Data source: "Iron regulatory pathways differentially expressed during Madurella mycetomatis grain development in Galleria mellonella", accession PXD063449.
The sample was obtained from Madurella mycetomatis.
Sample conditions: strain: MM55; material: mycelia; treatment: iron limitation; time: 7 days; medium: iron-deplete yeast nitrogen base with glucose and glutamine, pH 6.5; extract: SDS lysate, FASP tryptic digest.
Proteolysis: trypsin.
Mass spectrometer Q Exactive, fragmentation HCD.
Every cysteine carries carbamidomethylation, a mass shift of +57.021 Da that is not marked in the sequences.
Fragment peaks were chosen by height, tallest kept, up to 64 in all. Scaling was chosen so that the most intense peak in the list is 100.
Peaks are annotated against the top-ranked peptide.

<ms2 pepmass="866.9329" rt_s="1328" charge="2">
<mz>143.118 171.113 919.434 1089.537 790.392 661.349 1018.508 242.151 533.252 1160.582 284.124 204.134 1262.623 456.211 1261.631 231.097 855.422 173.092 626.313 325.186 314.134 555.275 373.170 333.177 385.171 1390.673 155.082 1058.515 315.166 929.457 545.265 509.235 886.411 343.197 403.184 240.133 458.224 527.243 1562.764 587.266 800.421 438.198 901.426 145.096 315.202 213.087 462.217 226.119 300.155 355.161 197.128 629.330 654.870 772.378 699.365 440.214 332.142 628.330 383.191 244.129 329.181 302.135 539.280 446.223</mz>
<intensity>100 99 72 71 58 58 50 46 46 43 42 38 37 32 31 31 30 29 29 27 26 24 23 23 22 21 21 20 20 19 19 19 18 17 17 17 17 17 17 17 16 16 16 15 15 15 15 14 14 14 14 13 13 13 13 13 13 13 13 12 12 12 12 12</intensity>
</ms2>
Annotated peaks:
204.134	y2
333.177	y3
462.217	y4
533.252	y5
661.349	y6
790.392	y7
919.434	y8
1018.508	y9
1089.537	y10
545.265	y10(2+)
1160.582	y11
1261.631	y12
1390.673	y13
1562.764	y15
171.113	b2
242.151	b3
343.197	b4
315.166	y3-H2O
772.378	y7-H2O
901.426	y8-H2O
325.186	b4-H2O
555.275	b6-H2O
626.313	b7-H2O
143.118	a2
315.202	a4
145.096	internal AT-CO
155.082	internal AT-H2O
173.092	internal AT
213.087	internal TE-H2O
226.119	internal TAA-H2O
231.097	internal TE
244.129	internal TAA
284.124	internal ATE-H2O
300.155	internal AVE
302.135	internal ATE
314.134	internal TET-H2O
329.181	internal EKA
332.142	internal TET
373.170	internal ETAA
403.184	internal ATET
458.224	internal EEKA
Candidate sequences:
- AVATETAAVEEKAEEGK [very strong]
Modified residues: none | Theoretical neutral mass: 1731.8527 Da | Cleavages seen: 14 of 16 | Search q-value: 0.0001 | From protein: Uncharacterized protein (MMYC01_205501, A0A175W3P7) | Residues: 81-97 | Measured neutral mass: 1731.851 Da